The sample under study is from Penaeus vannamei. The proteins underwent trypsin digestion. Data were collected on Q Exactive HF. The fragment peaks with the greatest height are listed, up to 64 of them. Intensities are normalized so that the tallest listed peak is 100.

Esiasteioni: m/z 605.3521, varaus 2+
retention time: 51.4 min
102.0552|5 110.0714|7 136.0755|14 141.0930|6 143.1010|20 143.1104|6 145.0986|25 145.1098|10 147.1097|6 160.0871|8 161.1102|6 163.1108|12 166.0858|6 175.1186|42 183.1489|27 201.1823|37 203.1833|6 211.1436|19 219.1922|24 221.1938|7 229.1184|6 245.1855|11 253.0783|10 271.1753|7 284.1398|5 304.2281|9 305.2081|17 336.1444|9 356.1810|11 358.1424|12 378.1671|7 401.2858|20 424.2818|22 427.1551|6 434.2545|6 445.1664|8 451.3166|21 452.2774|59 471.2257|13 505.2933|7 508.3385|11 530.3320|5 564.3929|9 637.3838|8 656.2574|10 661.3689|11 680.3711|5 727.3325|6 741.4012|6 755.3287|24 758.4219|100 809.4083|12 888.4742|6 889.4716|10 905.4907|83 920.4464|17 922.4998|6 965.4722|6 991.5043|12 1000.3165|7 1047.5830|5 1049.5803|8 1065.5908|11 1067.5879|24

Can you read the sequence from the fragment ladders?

The precursor sits at m/z 605.3521 with charge 2+, so the neutral mass is 1208.690 Da.

y ions in order from the C-terminus, measured from water plus a proton (19.018):
y1 175.1186: +156.1008 = R
y3 401.2858: +226.1672 = possibly L/I + L/I
y4 530.3320: +129.0462 = E
y5 661.3689: +131.0369 = M
y6 758.4219: +97.0530 = P
Taking the last y ion from MH+ leaves 451.28 = F with the terminal +304.21

b series | from N-terminus | start H+ (1.007):
b1 452.2774: +451.2701 = F with the terminal +304.21
b3 680.3711: +228.0937 = a mass that would fit D + L/I, or E + V, or M + P, or N + N
b4 809.4083: +129.0372 = E
b5 922.4998: +113.0915 = L/I
Last b ion to MH+ minus water: 269.19 = a mass that would fit L/I + R

b 922.4998 plus y 175.1186 differs from the neutral mass plus two protons by 113.09 = L/I

Match = [iTRAQ8plex]-FPMELIR, mass (calc.) = 1208.689 Da. The masses do not tell L from I, so that choice is not read from the ladders.

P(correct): 99%
Assigned peaks: {"102.0552": "imm E", "175.1186": "y1", "271.1753": "y2-NH3", "358.1424": "internal-PME", "401.2858": "y3", "424.2818": "a1", "452.2774": "b1", "471.2257": "internal-PMEL", "530.3320": "y4", "661.3689": "y5", "680.3711": "b3", "741.4012": "y6-NH3", "758.4219": "y6", "809.4083": "b4", "922.4998": "b5"}